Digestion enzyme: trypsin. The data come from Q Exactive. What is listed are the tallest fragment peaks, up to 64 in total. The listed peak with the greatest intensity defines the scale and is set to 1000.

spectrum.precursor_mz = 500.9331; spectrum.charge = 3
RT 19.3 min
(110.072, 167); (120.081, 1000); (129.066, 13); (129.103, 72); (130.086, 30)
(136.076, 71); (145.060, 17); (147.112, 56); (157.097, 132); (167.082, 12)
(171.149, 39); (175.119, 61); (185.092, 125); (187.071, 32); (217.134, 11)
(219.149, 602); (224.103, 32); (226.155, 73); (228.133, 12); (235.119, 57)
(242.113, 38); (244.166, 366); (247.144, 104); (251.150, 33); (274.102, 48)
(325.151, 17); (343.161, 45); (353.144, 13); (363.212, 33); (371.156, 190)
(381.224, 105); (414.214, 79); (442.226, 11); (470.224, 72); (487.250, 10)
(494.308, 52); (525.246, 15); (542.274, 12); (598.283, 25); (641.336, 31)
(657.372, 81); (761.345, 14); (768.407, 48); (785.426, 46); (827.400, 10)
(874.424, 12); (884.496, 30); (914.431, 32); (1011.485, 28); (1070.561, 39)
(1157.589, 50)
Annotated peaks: 147.112 y1 +K, 244.166 y2 +P, 381.224 y3 +H, 494.308 y4 +L, 657.372 y5 +Y, 785.426 y6 +Q, 884.496 y7 +V, 1070.561 y9 +GE, 1157.589 y10 +S, 247.144 b2 +VF, 129.103 y1-18, 130.086 y1-17, 226.155 y2-18, 363.212 y3-18, 768.407 y6-17, 827.400 b8-17, 219.149 a2, 145.060 internal SG, 157.097 internal PS-28, 167.082 internal PS-18, 185.092 internal PS, 187.071 internal GE, 224.103 internal PSG-18, 228.133 internal VQ, 235.119 internal HP, 242.113 internal PSG, 251.150 internal LH, 274.102 internal SGE, 371.156 internal PSGE, 414.214 internal YLH, 470.224 internal PSGEV, 542.274 internal QYLH, 598.283 internal PSGEVQ, 110.072 immonium H, 120.081 immonium F, 136.076 immonium Y
Top candidate: VFPSGEVQYLHPK - 99%
Modified residues: none
Elemental formula: C71H105N17O19
Precursor error: +0.1 ppm
Share of listed intensity explained: 92%
Measured neutral mass: 1499.777 Da
Residues the ladder does not order: V1-F2, G5-E6